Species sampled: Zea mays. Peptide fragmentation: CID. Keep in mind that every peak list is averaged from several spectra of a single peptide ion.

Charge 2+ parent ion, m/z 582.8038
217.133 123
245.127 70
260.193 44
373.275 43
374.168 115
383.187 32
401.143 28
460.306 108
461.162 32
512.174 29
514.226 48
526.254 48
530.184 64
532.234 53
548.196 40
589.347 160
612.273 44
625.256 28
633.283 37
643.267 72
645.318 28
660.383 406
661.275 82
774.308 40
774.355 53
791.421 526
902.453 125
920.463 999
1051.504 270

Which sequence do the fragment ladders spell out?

The precursor is at m/z 582.8038, its charge is 2+, and its neutral mass is 1163.593 Da.

From the C-terminus, the y series, with water plus one proton (19.018) as its origin:
y2 260.193: +241.175 = possibly K + L/I (order not shown)
y3 373.275: +113.082 = L/I
y4 460.306: +87.031 = S
y5 589.347: +129.041 = E
y6 660.383: +71.036 = A
y7 791.421: +131.038 = M
y8 920.463: +129.042 = E
y9 1051.504: +131.041 = M
Interval from the last y ion to the full peptide (MH+): 113.10 = L/I

b series | from N-terminus | start H+ (1.007):
b2 245.127: +244.120 = possibly F + P, or L/I + M (order not shown)
b3 374.168: +129.041 = E

From these steps alone: LMEMAESL{241.175}. L is written for L/I.

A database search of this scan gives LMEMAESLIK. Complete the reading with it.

The gap of 241.175 is IK, calculated 241.179.
Total: 1163.593 Da calculated, 1163.593 Da from the precursor.

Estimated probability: 0.99
Marked peaks: 217.133 [a2+]; 245.127 [b2+]; 260.193 [y2+]; 373.275 [y3+]; 374.168 [b3+]; 460.306 [y4+]; 461.162 [EMAE internal]; 526.254 [y9++]; 589.347 [y5+]; 660.383 [y6+]; 774.308 [b7-H2O+]; 791.421 [y7+]; 902.453 [y8-H2O+]; 920.463 [y8+]; 1051.504 [y9+]